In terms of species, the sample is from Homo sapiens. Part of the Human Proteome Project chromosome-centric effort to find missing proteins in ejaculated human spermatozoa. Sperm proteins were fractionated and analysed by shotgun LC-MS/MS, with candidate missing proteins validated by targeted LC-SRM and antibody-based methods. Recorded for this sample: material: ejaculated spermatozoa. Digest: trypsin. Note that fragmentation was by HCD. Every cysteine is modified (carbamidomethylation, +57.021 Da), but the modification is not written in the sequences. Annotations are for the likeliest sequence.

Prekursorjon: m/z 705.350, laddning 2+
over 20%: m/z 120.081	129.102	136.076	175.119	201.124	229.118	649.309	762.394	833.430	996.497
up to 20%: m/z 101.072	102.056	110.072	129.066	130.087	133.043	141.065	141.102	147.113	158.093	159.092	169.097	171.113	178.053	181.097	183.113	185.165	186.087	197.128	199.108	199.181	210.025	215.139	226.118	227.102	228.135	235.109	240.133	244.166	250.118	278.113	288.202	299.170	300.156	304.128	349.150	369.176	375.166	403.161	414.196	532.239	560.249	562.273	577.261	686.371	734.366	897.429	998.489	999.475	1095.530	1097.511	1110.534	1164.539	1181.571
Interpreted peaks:
133.043  immonium C(cam)
136.076  immonium Y
158.093  y(1)-NH3
175.119  y(1)
186.087  AN internal
201.124  a(2)
228.135  NL internal
229.118  b(2)
235.109  YA internal
250.118  NY-CO internal
278.113  NY internal
288.202  y(2)
299.170  IAN internal
300.156  b(3)
349.150  ANY internal
414.196  b(4)
562.273  y(4)
577.261  b(5)
649.309  y(5)
762.394  y(6)
833.430  y(7)
996.497  y(8)
1110.534  y(9)
1164.539  y(10)-NH3
1181.571  y(10)
Shortlist: {"DIANYALSCNLR": "90%"}
Molecular formula: C59H96N18O20S | Intensity explained: 64% | Source protein: Cilia- and flagella-associated protein 43 (CFAP43, Q8NDM7) | Protein positions: 1583-1594 | Taxon: Homo sapiens | Neutral mass: 1408.685 Da